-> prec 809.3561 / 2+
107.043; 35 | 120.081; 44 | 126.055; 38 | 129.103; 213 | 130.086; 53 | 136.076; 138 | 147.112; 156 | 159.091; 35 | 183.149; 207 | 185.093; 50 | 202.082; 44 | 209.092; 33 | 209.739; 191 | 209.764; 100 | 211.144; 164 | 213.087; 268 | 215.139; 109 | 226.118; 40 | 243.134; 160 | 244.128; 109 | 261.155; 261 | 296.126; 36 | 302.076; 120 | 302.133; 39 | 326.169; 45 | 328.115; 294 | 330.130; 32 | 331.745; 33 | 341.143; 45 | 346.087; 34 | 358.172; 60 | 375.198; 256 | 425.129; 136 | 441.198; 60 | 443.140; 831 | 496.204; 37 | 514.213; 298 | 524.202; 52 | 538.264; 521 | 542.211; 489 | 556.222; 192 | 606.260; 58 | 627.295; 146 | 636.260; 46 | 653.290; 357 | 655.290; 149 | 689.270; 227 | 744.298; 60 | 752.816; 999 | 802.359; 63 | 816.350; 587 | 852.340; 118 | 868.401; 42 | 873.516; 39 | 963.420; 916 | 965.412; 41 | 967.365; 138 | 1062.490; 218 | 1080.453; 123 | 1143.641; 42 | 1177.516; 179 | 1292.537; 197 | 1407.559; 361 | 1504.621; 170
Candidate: IPDDDVFYDYNNK (99%)
Elemental formula: C73H100N16O26 | Precursor mass error: -1.1 ppm | Explained intensity: 80% | Bond coverage: 12 of 12 | Protein: D-alanine--D-alanine ligase (ddl, A0A3Q8C9A4) | Species: Liquorilactobacillus hordei | Neutral mass: 1616.698 Da | Order not shown by the fragments: none
Identified fragments:
107.043; 35 unassigned | 120.081; 44 F immonium | 126.055; 38 unassigned | 129.103; 213 y1-H2O | 130.086; 53 y1-NH3 | 136.076; 138 Y immonium | 147.112; 156 y1 | 159.091; 35 unassigned | 183.149; 207 a2 | 185.093; 50 PD-CO internal | 202.082; 44 unassigned | 209.092; 33 unassigned | 209.739; 191 unassigned | 209.764; 100 unassigned | 211.144; 164 b2 | 213.087; 268 PD internal | 215.139; 109 unassigned | 226.118; 40 unassigned | 243.134; 160 unassigned | 244.128; 109 y2-NH3 | 261.155; 261 y2 | 296.126; 36 unassigned | 302.076; 120 unassigned | 302.133; 39 unassigned | 326.169; 45 b3 | 328.115; 294 PDD internal | 330.130; 32 DDV internal | 331.745; 33 unassigned | 341.143; 45 unassigned | 346.087; 34 DDD internal | 358.172; 60 y3-NH3 | 375.198; 256 y3 | 425.129; 136 unassigned | 441.198; 60 b4 | 443.140; 831 PDDD internal | 496.204; 37 unassigned | 514.213; 298 unassigned | 524.202; 52 unassigned | 538.264; 521 y4 | 542.211; 489 PDDDV internal | 556.222; 192 b5 | 606.260; 58 unassigned | 627.295; 146 a6 | 636.260; 46 y5-NH3 | 653.290; 357 y5 | 655.290; 149 b6 | 689.270; 227 unassigned | 744.298; 60 y12-NH3^2 | 752.816; 999 y12^2 | 802.359; 63 b7 | 816.350; 587 y6 | 852.340; 118 unassigned | 868.401; 42 unassigned | 873.516; 39 unassigned | 963.420; 916 y7 | 965.412; 41 b8 | 967.365; 138 unassigned | 1062.490; 218 y8 | 1080.453; 123 b9 | 1143.641; 42 unassigned | 1177.516; 179 y9 | 1292.537; 197 y10 | 1407.559; 361 y11 | 1504.621; 170 y12

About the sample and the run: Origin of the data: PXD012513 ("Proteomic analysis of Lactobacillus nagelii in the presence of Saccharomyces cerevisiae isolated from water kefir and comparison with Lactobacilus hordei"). Sample conditions: organism: Liquorilactobacillus hordei; strain: TMW 1.1822; material: whole culture cells; treatment: none (single culture); time: 10 hour; medium: water kefir medium. The peptides come from proteins digested with trypsin. Instrument used: Q Exactive HF. Fragmentation used: HCD.